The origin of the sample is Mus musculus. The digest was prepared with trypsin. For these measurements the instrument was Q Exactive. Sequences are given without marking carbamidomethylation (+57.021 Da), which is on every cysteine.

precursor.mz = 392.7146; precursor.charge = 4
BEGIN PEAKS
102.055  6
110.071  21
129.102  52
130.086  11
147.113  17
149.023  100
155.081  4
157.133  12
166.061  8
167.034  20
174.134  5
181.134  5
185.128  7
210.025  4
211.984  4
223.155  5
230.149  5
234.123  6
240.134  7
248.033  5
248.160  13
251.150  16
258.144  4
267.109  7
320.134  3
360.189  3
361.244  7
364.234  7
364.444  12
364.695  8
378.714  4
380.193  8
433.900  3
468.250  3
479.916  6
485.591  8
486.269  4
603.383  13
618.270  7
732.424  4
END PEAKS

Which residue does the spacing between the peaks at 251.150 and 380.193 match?
Here the gap is 129.043, a match for glutamate (E) with its residue mass of 129.043.

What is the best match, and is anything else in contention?
LHEAQEKNEKLTK
Assignment confidence: 99%

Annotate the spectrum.
y1 at 147.11, y2 at 248.16, y3 at 361.24, y6 at 732.42, y12+++ at 485.59, y12++++ at 364.44, b2 at 251.15, b3 at 380.19, y1-H2O at 129.10, y1-NH3 at 130.09, y2-H2O at 230.15, a2 at 223.16, imm. E at 102.06, imm. H at 110.07, y12++++ isotope at 364.70